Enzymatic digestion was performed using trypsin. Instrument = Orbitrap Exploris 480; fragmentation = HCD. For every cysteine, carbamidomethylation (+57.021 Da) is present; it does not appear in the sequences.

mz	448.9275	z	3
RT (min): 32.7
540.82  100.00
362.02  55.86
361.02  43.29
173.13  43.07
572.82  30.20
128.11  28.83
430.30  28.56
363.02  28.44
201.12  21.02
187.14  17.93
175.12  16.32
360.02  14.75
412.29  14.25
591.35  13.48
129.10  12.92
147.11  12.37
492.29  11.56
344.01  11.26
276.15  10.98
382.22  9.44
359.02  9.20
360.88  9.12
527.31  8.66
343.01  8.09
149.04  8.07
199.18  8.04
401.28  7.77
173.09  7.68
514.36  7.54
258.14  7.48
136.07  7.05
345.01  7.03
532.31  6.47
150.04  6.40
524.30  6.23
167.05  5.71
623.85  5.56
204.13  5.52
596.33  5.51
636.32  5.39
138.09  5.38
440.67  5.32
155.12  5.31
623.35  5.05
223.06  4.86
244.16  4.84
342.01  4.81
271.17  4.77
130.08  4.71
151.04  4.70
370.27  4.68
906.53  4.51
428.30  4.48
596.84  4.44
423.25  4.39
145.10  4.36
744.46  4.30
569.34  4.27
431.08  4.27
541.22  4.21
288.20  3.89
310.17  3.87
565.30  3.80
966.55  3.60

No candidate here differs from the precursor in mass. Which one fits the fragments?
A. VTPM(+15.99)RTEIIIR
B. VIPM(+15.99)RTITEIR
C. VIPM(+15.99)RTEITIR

A, that is, VTPM(+15.99)RTEIIIR. The b and y ion matches total 9 for A, 3 for B and 3 for C.

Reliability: 99%
Annotated peaks:
173.13: a2
175.12: y1
201.12: b2
271.17: y2-NH3
288.20: y2
382.22: y9+++
401.28: y3
492.29: y8-CH4SO++
514.36: y4
524.30: y8++
540.82: y9-CH4SO++
572.82: y9++
591.35: y10-CH4SO++
623.35: y10++
623.85: y10++ isotope
744.46: y6